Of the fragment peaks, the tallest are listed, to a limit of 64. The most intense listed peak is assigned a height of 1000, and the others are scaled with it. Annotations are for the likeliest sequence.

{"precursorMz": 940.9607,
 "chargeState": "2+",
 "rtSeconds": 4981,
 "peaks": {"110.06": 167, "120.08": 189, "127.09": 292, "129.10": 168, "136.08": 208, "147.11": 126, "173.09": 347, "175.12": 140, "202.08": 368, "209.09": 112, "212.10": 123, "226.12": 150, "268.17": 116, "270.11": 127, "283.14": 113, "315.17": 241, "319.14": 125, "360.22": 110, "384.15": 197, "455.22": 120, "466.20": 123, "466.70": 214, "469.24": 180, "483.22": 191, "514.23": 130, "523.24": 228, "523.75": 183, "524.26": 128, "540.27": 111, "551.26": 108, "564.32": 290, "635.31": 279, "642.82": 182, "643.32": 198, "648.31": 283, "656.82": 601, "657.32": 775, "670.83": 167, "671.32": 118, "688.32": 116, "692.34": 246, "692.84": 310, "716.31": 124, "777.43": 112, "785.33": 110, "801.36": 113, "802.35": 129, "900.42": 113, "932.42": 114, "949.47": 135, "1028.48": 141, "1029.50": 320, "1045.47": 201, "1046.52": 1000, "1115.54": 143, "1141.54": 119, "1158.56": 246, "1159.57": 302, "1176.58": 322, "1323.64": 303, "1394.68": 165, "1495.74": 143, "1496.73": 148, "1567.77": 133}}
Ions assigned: 175.12 [y1+ +R] | 1029.50 [y9+] | 1176.58 [y10+ +F] | 1323.64 [y11+ +F] | 1394.68 [y12+ +A] | 1495.74 [y13+ +T] | 202.08 [b2+ +(+57.02)-SG] | 315.17 [b3+ +I] | 1158.56 [y10-H2O+] | 1159.57 [y10-NH3+] | 469.24 [b5-H2O+] | 540.27 [b6-H2O+] | 120.08 [F immonium] | 1496.73 [y13+ 13C]
Peptide call: (+57.02)-SGIATAFFNENNAQLAR
P(correct): 30%
Close rivals: none
Observed mass: 1879.907 Da

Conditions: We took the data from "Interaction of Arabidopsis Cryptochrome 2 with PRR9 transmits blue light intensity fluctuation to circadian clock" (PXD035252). The sample comes from Arabidopsis thaliana. The sample: genotype: PRR9:PRR9-GFP transgenic; material: seedlings; treatment: blue light 40 µmol m-2 s-1; time: 5 h blue light from ZT0 (ZT5); medium: MS medium with 3% sucrose; extract: GFP-Trap immunoprecipitation of PRR9-GFP, on-bead trypsin digest. Cleaved with trypsin. The fragmentation method was HCD, and the measurements were made on Orbitrap Fusion Lumos.